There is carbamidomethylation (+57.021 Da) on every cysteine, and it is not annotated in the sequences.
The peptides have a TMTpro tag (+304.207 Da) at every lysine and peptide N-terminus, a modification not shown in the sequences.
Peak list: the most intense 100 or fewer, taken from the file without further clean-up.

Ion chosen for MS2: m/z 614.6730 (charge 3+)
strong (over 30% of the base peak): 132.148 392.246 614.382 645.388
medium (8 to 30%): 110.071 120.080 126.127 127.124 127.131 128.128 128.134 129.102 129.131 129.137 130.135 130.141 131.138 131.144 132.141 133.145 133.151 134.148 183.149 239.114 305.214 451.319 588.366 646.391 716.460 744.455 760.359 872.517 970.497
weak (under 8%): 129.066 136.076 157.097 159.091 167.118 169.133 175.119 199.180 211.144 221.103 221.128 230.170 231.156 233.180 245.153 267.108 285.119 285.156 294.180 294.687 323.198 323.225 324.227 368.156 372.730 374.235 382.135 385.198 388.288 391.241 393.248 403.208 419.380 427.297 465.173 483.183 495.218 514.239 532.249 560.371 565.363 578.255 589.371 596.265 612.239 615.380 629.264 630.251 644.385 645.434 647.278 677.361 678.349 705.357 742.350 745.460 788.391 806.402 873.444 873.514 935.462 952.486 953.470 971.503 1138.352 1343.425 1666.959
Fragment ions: imm(H) 110.071 | imm(F) 120.080 | tag reporter 126.127 | tag reporter 127.124 | tag reporter 127.131 | tag reporter 128.128 | tag reporter 128.134 | int. VG-CO 129.102 | tag reporter 129.131 | tag reporter 129.137 | tag reporter 130.135 | tag reporter 130.141 | tag reporter 131.138 | tag reporter 131.144 | tag reporter 132.141 | tag reporter 132.148 | tag reporter 133.145 | tag reporter 133.151 | tag reporter 134.148 | int. VG 157.097 | int. PI-CO 183.149 | int. PI 211.144 | int. HT-H2O 221.103 | int. HT 239.114 | int. EH 267.108 | int. GVQ 285.156 | tag ion 305.214 | int. PIL 324.227 | int. EHT 368.156 | b1 392.246 | b1 M+1 393.248 | a3 560.371 | b3 588.366 | b3 M+1 589.371 | y5-H2O 629.264 | y5-NH3 630.251 | b4 645.388 | b4 M+1 646.391 | y5 647.278 | y12++ 677.361 | a5 716.460 | y6-H2O 742.350 | b5 744.455 | b5 M+1 745.460 | y6 760.359 | b6 872.517 | y7 873.444 | b6 M+1 873.514 | y8-H2O 952.486 | y8-NH3 953.470 | y8 970.497 | y8 M+1 971.503
Top candidate: SPVGVQPILNEHTF (prob. 99%)
Modified residues: only the fixed ones; Chemical formula: C78[13C]7H133N19[15N]2O24; Error: -2.0 ppm; Backbone bonds with an ion: 9 of 13; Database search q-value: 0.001

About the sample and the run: The origin of the sample is Homo sapiens. Digest: trypsin. Acquisition details: instrument Orbitrap Exploris 480, fragmentation HCD.